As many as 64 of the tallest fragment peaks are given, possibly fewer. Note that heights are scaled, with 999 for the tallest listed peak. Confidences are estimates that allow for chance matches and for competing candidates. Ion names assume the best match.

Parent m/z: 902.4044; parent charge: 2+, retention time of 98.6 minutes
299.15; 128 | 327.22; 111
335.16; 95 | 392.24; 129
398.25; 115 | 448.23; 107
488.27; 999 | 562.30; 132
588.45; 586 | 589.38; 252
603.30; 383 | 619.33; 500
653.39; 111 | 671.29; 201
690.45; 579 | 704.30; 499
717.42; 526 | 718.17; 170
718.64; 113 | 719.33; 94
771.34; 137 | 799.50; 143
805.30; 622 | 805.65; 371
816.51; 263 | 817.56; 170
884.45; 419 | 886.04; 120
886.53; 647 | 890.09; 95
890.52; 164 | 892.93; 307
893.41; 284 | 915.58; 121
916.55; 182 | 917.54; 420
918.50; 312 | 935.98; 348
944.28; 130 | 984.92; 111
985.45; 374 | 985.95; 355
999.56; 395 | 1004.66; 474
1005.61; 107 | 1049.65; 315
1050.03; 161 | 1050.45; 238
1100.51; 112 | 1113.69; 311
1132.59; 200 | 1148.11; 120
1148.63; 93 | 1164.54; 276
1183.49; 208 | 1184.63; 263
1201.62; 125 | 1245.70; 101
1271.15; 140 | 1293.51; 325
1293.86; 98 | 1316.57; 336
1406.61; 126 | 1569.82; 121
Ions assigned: 488.27 y4, 603.30 y5, 704.30 y6, 805.30 y7, 918.50 y8, 1049.65 y9, 1164.54 y10, 1293.51 y11, 1406.61 y12, 327.22 b2, 398.25 b3, 886.53 b7, 999.56 b8, 1100.51 b9, 1201.62 b10, 1316.57 b11, 1183.49 b10-H2O, 299.15 a2, 892.93 parent-H2O++
Leading candidate: YYAIEDMLTTDPSER
Match probability: 99%
Alternative assignments: n/a
Mods: none
Molecular formula: C78H118N18O29S
Monoisotopic mass: 1802.8033 Da
Order taken from the database: P12-R15

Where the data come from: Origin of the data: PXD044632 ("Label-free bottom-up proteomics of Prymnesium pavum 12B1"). The sample was obtained from Prymnesium parvum. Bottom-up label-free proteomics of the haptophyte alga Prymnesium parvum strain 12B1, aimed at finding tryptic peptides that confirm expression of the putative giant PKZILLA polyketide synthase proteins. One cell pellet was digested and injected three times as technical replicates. The protein sample was treated with trypsin for digestion. For these measurements the instrument was Orbitrap Fusion and fragmentation was done by CID. MS2 resolution: low (0.5 m/z tolerance).